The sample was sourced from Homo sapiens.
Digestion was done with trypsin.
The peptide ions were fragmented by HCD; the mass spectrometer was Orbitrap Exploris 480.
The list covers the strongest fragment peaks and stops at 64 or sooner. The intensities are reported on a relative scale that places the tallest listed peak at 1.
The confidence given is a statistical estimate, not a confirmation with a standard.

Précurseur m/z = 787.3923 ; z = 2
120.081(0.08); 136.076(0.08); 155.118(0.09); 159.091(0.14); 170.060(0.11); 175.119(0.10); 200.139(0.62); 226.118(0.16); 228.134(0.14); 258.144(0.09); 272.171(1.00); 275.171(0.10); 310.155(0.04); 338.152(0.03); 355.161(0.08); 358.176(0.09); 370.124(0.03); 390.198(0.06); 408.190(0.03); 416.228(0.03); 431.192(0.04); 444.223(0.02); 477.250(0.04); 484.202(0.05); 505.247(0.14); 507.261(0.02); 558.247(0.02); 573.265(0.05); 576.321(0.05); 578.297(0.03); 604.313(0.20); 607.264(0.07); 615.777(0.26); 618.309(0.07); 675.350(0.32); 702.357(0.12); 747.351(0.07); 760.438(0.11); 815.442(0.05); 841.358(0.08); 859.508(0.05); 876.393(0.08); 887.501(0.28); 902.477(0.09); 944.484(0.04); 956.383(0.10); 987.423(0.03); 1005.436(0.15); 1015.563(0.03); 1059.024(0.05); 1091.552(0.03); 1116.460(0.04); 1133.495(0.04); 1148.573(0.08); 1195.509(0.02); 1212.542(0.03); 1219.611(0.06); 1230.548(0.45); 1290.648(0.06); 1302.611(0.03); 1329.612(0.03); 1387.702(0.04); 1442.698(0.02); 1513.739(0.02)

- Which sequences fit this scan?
  WPAAGFELPAFDPR (confidence 0.99)

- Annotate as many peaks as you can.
  120.081 imm(F)
159.091 imm(W)
175.119 y1
272.171 y2
431.192 internal PAFD
444.223 internal PAAGF
573.265 internal PAAGFE
702.357 y6
815.442 y7
944.484 y8
1091.552 y9
1148.573 y10
1219.611 y11
1290.648 y12
1302.611 b12
1387.702 y13

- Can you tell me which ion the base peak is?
  m/z 272.171 corresponds to y2, i.e. the last 2 residues (PR), charge 1+.